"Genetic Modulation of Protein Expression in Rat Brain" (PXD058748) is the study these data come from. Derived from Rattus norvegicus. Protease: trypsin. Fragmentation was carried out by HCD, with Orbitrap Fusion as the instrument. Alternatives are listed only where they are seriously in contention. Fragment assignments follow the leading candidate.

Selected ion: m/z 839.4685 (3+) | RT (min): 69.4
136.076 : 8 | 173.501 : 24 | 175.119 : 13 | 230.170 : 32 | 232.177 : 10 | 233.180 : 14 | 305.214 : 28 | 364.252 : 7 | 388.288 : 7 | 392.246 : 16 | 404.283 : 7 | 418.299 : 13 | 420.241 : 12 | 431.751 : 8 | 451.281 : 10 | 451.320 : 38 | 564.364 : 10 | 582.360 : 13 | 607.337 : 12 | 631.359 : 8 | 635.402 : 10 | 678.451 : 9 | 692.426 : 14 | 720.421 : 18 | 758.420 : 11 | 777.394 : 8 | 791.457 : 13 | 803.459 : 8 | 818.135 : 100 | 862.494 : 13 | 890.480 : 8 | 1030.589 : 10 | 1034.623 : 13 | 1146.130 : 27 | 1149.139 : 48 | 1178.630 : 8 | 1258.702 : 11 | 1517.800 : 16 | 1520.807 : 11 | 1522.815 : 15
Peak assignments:
- y1+ +K(+304.21), 451.320
- y2+ +M, 582.360
- y6+, 1034.623
- b1+ +(+304.21)-S, 392.246
- b4+ +GTG, 607.337
- b5+ +I, 720.421
- b6+ +A, 791.457
- b7+ +A, 862.494
- y13-NH3++, 890.480
- a1+, 364.252
- a5+, 692.426
- precursor-CH4SO+++, 818.135
- precursor++, 1258.702
- cleaved tag, 305.214
Interpretation: (+304.21)-SGTGIAAMSVM(+15.99)RPELIMK(+304.21)
Estimated confidence: uncertain
Could also be: (+304.21)-SGTGIAAM(+15.99)SVMRPELIMK(+304.21) (uncertain)
Taxon: Rattus norvegicus | Precursor neutral mass: 2515.384 Da